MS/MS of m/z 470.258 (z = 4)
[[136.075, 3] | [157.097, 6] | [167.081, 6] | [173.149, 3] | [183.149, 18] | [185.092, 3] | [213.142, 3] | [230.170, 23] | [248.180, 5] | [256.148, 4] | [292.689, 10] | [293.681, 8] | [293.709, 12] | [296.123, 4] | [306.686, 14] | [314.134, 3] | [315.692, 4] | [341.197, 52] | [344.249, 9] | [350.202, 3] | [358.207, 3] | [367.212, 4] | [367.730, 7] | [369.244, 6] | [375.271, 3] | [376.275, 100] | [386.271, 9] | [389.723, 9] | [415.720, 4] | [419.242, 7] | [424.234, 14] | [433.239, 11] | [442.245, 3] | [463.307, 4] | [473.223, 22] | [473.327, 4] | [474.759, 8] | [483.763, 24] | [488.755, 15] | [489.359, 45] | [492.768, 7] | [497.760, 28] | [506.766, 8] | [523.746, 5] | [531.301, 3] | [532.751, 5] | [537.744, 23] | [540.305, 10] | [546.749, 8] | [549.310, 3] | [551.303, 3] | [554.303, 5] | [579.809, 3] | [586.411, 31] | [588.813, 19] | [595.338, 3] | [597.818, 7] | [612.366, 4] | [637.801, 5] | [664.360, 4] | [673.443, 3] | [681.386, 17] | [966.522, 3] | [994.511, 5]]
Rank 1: (tmt)-RPES(ph)PSEISPIK(tmt)
Reliability: almost certain, 99%
Formula: C74[13C]8H139N18[15N]2O27P | Explained intensity: 65% | Taxon: Homo sapiens | Residues whose order the peaks leave open: P2-E3, S4-E7
Assigned peaks: 157.10 (int PS-CO), 167.08 (int PS-H2O), 185.09 (int PS), 230.17 (whole tag), 293.71 (y3++), 296.12 (int PSE-H2O), 306.69 (b3++), 314.13 (int PSE), 341.20 (b4-H3PO4++), 376.28 (y1+), 386.27 (b1+), 389.72 (b5-H3PO4++), 433.24 (b6-H3PO4++), 473.22 (b6-H2O++), 489.36 (y2+), 497.76 (b7-H3PO4++), 537.74 (b7-H2O++), 546.75 (b7++), 554.30 (b8-H3PO4++), 586.41 (y3+), 595.34 (b3-NH3+), 597.82 (b9-H3PO4++), 612.37 (b3+), 637.80 (b9-H2O++), 673.44 (y4+), 681.39 (b4-H3PO4+), 994.51 (b7-H3PO4+)

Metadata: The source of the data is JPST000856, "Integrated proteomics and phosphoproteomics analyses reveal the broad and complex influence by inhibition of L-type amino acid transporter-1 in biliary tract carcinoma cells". Sample origin: Homo sapiens. Sample details: strain: HuCCT1; material: biliary tract cancer cells; extract: IMAC phosphopeptide enrichment. The peptides result from digestion with trypsin. MS/MS acquired on Q Exactive.